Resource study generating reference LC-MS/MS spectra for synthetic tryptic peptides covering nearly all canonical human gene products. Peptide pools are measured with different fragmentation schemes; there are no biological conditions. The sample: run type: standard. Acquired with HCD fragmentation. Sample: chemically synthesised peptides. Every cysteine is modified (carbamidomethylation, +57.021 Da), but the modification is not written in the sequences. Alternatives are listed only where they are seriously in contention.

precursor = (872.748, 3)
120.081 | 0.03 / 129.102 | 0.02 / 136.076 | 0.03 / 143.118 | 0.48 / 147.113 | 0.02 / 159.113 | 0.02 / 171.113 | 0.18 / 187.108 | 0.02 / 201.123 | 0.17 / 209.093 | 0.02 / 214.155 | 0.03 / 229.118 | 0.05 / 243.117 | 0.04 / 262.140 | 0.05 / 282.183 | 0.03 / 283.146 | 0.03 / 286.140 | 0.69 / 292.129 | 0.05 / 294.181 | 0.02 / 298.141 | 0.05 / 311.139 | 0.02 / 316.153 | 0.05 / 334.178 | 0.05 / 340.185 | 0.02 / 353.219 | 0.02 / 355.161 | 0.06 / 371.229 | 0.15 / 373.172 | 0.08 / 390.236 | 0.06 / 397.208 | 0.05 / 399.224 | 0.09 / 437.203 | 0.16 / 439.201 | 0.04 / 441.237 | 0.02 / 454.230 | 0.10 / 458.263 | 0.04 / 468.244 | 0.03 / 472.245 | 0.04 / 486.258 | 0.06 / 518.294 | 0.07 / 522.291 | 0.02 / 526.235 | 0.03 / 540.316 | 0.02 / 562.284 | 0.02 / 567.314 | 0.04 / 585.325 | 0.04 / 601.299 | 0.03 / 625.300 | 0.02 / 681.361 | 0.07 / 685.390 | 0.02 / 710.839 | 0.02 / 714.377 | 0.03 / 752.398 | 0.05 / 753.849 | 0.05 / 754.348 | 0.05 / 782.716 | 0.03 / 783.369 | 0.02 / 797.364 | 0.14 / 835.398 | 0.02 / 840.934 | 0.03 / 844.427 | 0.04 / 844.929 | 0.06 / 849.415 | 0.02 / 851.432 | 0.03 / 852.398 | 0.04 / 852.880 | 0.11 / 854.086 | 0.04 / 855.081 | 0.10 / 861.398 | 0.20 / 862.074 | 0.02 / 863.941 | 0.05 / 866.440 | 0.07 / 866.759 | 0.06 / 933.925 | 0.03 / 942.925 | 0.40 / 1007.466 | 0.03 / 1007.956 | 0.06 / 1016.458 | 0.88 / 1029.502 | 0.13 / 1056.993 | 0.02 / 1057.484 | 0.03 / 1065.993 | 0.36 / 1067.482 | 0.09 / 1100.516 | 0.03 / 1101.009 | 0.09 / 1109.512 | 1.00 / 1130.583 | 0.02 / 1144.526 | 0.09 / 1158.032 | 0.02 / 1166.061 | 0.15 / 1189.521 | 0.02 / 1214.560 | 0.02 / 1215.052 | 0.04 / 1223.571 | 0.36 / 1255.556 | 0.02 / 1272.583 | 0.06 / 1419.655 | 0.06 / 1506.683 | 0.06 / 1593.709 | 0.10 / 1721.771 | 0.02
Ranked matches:
1. GIDISVFYQSSFQDYNAYQKDK - firm
Matched intensity: 83% | Cleavages seen: 20 of 21 | Neutral mass: 2615.222 Da
Annotation: 1109.512 = y18^2+; 1016.458 = y16^2+; 286.140 = b3; 143.118 = a2; 942.925 = y15^2+; 1223.571 = y20^2+; 1065.993 = y17^2+; 861.398 = y14^2+; 171.113 = b2; 201.123 = int. IS; 1166.061 = y19^2+; 371.229 = a4; 797.364 = y13^2+; 1029.502 = y8; 852.880 = y14-NH3^2+; 1593.709 = y13; 1101.009 = y18-NH3^2+; 399.224 = b4; 1144.526 = y9; 681.361 = y5; 866.440 = y7; 518.294 = y4; 1506.683 = y12; 486.258 = b5; 390.236 = y3; 1272.583 = y10; 1419.655 = y11; 1007.956 = y16-NH3^2+; 754.348 = y12^2+ isotope; 298.141 = int. DIS-H2O; 316.153 = int. DIS; 334.178 = int. SVF; 752.398 = y6; 753.849 = y12^2+; 262.140 = y2; 292.129 = int. YQ; 229.118 = int. ID; 567.314 = b6-H2O; 585.325 = b6; 439.201 = int. FYQ; 1215.052 = y20-NH3^2+; 458.263 = a5; 852.398 = y14-H2O^2+; 933.925 = y15-H2O^2+; 1100.516 = y18-H2O^2+; 120.081 = imm(F); 1057.484 = y17-NH3^2+; 283.146 = int. FY-CO; 136.076 = imm(Y); 1007.466 = y16-H2O^2+; 714.377 = b7-H2O; 468.244 = b5-H2O; 187.108 = y3-NH3^2+; 1214.560 = y20-H2O^2+; 1721.771 = y14; 1255.556 = y10-NH3; 311.139 = int. FY; 147.113 = y1; 849.415 = y7-NH3; 1056.993 = y17-H2O^2+; 129.102 = y1-H2O